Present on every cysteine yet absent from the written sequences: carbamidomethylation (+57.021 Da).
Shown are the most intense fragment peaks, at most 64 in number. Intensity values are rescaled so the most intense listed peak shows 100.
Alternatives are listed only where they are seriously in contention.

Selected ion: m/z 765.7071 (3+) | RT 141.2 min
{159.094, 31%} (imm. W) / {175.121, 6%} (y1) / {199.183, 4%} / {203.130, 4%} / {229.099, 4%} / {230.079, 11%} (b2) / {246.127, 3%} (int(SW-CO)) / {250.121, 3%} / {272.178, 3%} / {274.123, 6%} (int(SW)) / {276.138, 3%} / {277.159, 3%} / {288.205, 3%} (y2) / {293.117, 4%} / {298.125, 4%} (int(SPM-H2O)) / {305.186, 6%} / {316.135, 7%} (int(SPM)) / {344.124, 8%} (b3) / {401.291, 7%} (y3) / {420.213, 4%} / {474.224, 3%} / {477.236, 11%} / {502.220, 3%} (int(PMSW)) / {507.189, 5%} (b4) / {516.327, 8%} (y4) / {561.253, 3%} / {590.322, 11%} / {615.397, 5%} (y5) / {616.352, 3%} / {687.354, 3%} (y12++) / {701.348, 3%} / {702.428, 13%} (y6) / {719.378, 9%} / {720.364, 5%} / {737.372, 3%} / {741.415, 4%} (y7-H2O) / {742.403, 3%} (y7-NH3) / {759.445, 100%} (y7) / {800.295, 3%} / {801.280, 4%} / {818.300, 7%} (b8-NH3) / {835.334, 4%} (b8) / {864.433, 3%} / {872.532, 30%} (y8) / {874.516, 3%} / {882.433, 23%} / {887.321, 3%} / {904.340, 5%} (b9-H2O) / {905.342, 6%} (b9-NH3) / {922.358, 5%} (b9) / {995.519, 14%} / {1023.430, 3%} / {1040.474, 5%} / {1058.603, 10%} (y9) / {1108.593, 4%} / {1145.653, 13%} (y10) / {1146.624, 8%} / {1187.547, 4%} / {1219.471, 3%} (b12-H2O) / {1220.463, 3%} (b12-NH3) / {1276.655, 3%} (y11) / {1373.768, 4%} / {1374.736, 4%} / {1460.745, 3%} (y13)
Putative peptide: DNNYGDGVSPMSWIGSVDILR, probability 99%
Theoretical neutral mass: 2294.0637 Da
Mass error: +15.6 ppm
Backbone bonds with an ion: 16 of 20
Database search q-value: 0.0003
Taxon: Homo sapiens
Neutral mass: 2294.099 Da
Residues whose order the peaks leave open: D1-N2, G5-V8

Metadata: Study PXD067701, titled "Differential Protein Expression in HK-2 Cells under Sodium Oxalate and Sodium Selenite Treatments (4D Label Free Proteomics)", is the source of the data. The sample was obtained from Homo sapiens. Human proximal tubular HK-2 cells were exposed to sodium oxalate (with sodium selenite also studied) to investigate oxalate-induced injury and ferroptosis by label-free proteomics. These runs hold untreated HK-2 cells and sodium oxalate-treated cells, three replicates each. Sample conditions: strain: HK-2; material: cells; treatment: sodium oxalate. Protease: trypsin. MS/MS on Q Exactive, fragmentation by HCD.